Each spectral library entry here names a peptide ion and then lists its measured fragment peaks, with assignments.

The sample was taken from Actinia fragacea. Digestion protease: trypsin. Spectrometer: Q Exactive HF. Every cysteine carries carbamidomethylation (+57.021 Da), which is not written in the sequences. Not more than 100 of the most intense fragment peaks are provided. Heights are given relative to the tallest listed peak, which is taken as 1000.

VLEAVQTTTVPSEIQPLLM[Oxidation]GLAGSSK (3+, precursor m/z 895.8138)
1643.858 102 = y16
1626.835 20 = y16-NH3
1579.850 42 = y16-CH4SO
1331.729 30
1217.653 105 = y12
1200.626 90 = y12-NH3
1153.645 28 = y12-CH4SO
1136.625 59
1089.591 1000 = y11
1071.578 34 = y11-H2O
1042.566 60 = b10
1025.590 429 = y11-CH4SO
1024.562 224 = b10-H2O
1006.554 92
992.537 55 = y10
943.498 31 = b9
928.544 22 = y10-CH4SO
925.491 132 = b9-H2O
907.483 157
889.466 25
879.453 128 = y9
878.488 21
874.113 35
842.452 33 = b8
824.445 41 = b8-H2O
822.430 72 = y16 2+
815.455 54 = y9-CH4SO
813.923 31 = y16-NH3 2+
812.408 23
806.433 21
794.400 25
766.370 131 = y8
765.405 24
741.413 78 = b7
723.397 29 = b7-H2O
712.402 29
702.374 56 = y8-CH4SO
694.406 28
683.365 30
654.340 23
640.363 67 = b6
619.337 176 = y7
600.323 93 = y12-H2O 2+
597.322 27
595.342 57
568.823 27
566.290 23
562.314 29 = y6
555.274 245 = int. PSEIQ
545.299 318 = y11 2+
537.263 41
531.272 26
527.281 25
513.302 38 = y11-CH4SO 2+
513.264 40
512.783 26
512.305 98 = b5
496.272 24
495.252 27
484.310 24 = a5
471.262 32 = int. PLLM[Oxidation]
454.244 23
449.232 101 = y5
444.243 50
440.232 28 = y9 2+
435.257 20
427.216 126 = int. PSEI
414.196 39
413.237 143 = b4
407.263 27
399.221 108 = int. TTVP
385.205 27 = int. TVPS
378.197 91 = y4
342.201 58 = b3
324.227 29 = int. PLL
321.175 39 = y3
314.169 33 = int. LEA
314.133 238 = int. PSE
300.154 23 = int. EAV
296.122 222 = int. PSE-H2O
286.138 47
268.128 30
243.132 51 = int. LE
242.149 66 = int. IQ
234.143 36 = y2
230.076 22
228.133 37 = int. VQ
225.123 28 = y5 2+
215.138 22 = int. LE-CO
213.158 108 = b2
211.143 64 = int. PL
199.180 20
185.164 73 = a2
185.091 74 = int. PS
183.148 67 = int. PL-CO
167.081 59 = int. PS-H2O
147.112 33 = y1
129.102 30 = y1-H2O
102.055 20 = E immonium
101.071 71 = Q immonium
Probability: 99%

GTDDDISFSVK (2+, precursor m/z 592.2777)
1036.666 116
1025.472 458 = y9
1020.525 136
982.499 100
963.494 201
941.166 97
922.551 99
910.440 245 = y8
905.495 186
860.143 95
806.435 138
795.421 400 = y7
789.408 232
759.408 530
744.322 209
702.382 165
680.391 299 = y6
678.375 207
645.362 106
583.264 96 = prec-H2O 2+
567.309 543 = y5
517.306 112
500.954 107
480.277 122 = y4
470.565 91
458.295 626
420.206 245
355.068 120
346.086 180 = int. DDD
345.785 89
333.211 315 = y3
304.129 154
279.096 485
278.112 147
276.165 157
274.101 127 = b3
263.101 158
260.196 127
256.091 239 = b3-H2O
253.128 98
251.120 78
251.101 281
246.180 143 = y2
235.106 311
233.091 278
229.117 91
221.090 123
211.070 97
209.958 364
209.946 265
204.133 186
201.122 112
200.234 90
200.102 85
199.106 84
199.070 86
193.096 271
185.055 90
177.101 133
175.118 266
173.683 83
173.091 137
159.076 433 = b2
147.112 538 = y1
141.065 323 = b2-H2O
136.075 1000
131.081 582 = a2
130.086 214 = y1-NH3
129.102 641 = y1-H2O
120.080 657 = F immonium
116.322 88
113.071 316
110.071 311
105.555 78
104.053 144
Probability: 99%